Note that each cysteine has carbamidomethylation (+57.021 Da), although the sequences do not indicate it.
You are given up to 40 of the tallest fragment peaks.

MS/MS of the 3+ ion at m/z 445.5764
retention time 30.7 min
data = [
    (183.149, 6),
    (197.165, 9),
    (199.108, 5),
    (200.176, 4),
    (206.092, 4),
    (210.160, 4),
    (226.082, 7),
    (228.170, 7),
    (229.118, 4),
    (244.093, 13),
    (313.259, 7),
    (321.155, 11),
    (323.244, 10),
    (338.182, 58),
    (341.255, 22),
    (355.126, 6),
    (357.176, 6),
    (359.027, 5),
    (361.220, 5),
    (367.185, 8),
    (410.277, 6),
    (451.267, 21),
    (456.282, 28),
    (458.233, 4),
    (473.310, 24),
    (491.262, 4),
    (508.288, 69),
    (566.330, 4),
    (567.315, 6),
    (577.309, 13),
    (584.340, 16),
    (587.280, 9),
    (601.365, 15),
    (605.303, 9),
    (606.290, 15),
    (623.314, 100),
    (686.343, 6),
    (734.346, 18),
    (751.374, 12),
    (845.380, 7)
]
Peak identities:
338.182	y2
451.267	y3
508.288	y4
623.314	y5
751.374	y6
228.170	b2
341.255	b3
456.282	b4
584.340	b5
321.155	y2-NH3
491.262	y4-NH3
606.290	y5-NH3
734.346	y6-NH3
210.160	b2-H2O
323.244	b3-H2O
566.330	b5-H2O
567.315	b5-NH3
200.176	a2
313.259	a3
229.118	internal-ID
244.093	internal-DQ
357.176	internal-IDQ
Peptide: KVIDQQN(deam)GLYR (99%)
Modifications: deamidation on N7
Monoisotopic mass: 1333.6990 Da
Precursor error: +6.3 ppm
Matched intensity: 75%
Bonds covered: 8 of 10
Protein match: Replication protein A 70 kDa DNA-binding subunit (RPA1, P27694)
Protein positions: 489-499
Observed mass: 1333.707 Da
Stretches of unproven order: K1-V2, Y10-R11

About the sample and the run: Sampled organism(s): Homo sapiens. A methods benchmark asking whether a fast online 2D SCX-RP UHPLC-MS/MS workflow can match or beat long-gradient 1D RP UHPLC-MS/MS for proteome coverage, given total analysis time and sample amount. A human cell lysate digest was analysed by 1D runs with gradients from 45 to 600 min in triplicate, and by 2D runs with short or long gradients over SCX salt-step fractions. Digest: trypsin. Fragmentation used: HCD.